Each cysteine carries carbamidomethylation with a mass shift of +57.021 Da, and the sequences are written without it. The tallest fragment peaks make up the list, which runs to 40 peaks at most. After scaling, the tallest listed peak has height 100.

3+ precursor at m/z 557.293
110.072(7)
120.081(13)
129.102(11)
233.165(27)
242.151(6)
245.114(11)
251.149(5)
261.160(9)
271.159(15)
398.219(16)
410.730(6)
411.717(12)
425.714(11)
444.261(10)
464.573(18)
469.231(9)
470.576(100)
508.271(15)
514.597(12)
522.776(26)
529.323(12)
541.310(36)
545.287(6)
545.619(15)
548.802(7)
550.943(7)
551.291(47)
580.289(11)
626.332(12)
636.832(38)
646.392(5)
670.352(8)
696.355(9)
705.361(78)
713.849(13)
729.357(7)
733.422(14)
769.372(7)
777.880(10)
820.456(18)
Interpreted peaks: imm. H (110.072) | imm. F (120.081) | y1-H2O (129.102) | a2 (233.165) | internal-LH (251.149) | b2 (261.160) | b3 (398.219) | y7++ (410.730) | b7++ (425.714) | b8++ (469.231) | y12+++ (470.576) | y13+++ (508.271) | y9++ (522.776) | precursor-H2O+++ (551.291) | y10++ (580.289) | b5 (626.332) | y11++ (636.832) | y5 (646.392) | y12-H2O++ (696.355) | y12++ (705.361) | y6 (733.422) | y7 (820.456)
ID: FLHLDSHSSLERTK
Estimated probability: 99%
Formula: C73H116N22O23 | Residues whose order the peaks leave open: S6-H7, L10-K14

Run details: Experimental condition: run type: standard. Note that fragmentation was by HCD. No biological sample was used; the peptides were synthesised.